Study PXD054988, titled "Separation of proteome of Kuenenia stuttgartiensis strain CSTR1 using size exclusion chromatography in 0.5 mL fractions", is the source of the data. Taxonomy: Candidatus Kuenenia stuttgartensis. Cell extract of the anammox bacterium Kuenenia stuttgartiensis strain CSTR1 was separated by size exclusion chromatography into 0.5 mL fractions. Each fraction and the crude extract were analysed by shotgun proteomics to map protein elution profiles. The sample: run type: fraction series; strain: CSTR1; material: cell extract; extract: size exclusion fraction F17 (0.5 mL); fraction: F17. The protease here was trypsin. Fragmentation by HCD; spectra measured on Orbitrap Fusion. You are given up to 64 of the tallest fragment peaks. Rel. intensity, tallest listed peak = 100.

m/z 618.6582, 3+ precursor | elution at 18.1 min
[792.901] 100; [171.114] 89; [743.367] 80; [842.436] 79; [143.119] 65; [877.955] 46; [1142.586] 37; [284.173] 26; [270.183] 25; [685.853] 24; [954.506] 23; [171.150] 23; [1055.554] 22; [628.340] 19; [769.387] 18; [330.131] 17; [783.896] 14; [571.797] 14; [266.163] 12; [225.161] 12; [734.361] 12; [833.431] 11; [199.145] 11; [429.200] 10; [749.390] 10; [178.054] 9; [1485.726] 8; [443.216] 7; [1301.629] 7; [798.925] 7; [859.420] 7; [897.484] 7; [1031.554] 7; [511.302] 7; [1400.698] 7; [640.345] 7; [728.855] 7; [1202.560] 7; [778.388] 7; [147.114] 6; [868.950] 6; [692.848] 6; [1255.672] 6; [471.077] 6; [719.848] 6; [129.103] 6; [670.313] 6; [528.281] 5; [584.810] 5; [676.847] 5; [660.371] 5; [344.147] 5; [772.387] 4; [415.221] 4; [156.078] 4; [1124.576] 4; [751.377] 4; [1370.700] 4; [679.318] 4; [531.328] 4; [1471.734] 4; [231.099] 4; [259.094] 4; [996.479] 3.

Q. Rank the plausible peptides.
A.
* VAVVDDLSTGKEENIHK | 99%

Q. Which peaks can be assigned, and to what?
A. [(147.114, "y1"), (284.173, "y2"), (511.302, "y4"), (640.345, "y5"), (769.387, "y6"), (897.484, "y7"), (954.506, "y8"), (1055.554, "y9"), (528.281, "y9++"), (1142.586, "y10"), (571.797, "y10++"), (1255.672, "y11"), (628.340, "y11++"), (1370.700, "y12"), (685.853, "y12++"), (1485.726, "y13"), (743.367, "y13++"), (792.901, "y14++"), (842.436, "y15++"), (877.955, "y16++"), (171.114, "b2"), (270.183, "b3"), (129.103, "y1-H2O"), (266.163, "y2-H2O"), (751.377, "y6-H2O"), (1124.576, "y10-H2O"), (676.847, "y12-H2O++"), (734.361, "y13-H2O++"), (783.896, "y14-H2O++"), (833.431, "y15-H2O++"), (868.950, "y16-H2O++"), (143.119, "a2"), (171.150, "internal VV-CO"), (199.145, "internal VV"), (231.099, "internal EE-CO"), (259.094, "internal EE"), (330.131, "internal VDD"), (344.147, "internal DDL"), (429.200, "internal VVDD"), (443.216, "internal VDDL")]

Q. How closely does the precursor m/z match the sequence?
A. Calculated m/z: 618.6583; error: -0.2 ppm.

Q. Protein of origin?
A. Putative UDP-glucose 4-epimerase (RmlB, Q1Q482, Kuenenia stuttgartiensis), residues 27 to 43.